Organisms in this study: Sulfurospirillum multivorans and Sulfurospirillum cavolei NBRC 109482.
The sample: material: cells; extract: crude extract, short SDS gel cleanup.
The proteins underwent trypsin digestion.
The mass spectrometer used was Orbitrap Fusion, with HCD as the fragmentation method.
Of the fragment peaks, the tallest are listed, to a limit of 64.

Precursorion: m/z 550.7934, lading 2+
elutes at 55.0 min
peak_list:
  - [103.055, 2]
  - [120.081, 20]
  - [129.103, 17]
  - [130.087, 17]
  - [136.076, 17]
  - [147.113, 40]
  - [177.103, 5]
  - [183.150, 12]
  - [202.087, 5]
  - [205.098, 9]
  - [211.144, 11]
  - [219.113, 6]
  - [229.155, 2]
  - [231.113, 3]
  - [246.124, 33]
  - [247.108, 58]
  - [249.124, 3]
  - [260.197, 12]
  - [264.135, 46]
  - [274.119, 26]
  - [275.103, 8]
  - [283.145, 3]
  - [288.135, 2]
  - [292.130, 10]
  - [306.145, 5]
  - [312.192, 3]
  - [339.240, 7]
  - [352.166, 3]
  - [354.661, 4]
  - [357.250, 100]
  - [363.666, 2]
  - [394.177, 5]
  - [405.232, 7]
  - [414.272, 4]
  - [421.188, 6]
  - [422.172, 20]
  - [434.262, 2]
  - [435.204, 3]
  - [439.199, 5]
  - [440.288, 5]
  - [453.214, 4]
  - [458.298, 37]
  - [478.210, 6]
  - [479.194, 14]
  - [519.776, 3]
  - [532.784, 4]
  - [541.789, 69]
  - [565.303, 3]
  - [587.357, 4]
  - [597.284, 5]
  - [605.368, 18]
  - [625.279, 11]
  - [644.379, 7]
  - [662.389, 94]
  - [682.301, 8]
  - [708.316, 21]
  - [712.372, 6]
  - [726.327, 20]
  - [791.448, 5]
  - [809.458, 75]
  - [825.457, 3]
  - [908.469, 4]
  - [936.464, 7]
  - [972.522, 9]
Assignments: y1 +K = 147.11, y2 +L = 260.20, y3 +P = 357.25, y4 +T = 458.30, y5 +F = 605.37, y6 +G = 662.39, y7 +F = 809.46, y7^2 = 405.23, y8 +Y = 972.52, b2 +QY = 292.13, b3 +F = 439.20, y1-H2O = 129.10, y1-NH3 = 130.09, y3-H2O = 339.24, y4-H2O = 440.29, y5-H2O = 587.36, y6-H2O = 644.38, y7-H2O = 791.45, b2-H2O = 274.12, b2-NH3 = 275.10, b3-H2O = 421.19, b3-NH3 = 422.17, b4-H2O = 478.21, b4-NH3 = 479.19, b5-H2O = 625.28, b6-H2O = 726.33, b8-H2O = 936.46, a2 = 264.14, parent-H2O^2 = 541.79, FG-CO internal = 177.10, PL-CO internal = 183.15, FG internal = 205.10, PL internal = 211.14, FT-H2O internal = 231.11, FT internal = 249.12, GFT-H2O internal = 288.14, GFT internal = 306.15, TPL internal = 312.19, FGF internal = 352.17, FGFT internal = 453.21, immonium F = 120.08, immonium Y = 136.08
Likeliest peptide: QYFGFTPLK
Match probability: 99%
Calculated monoisotopic mass: 1099.5702 Da
Share of listed intensity explained: 81%
Protein's organism: Sulfurospirillum multivorans
Measured neutral mass: 1099.572 Da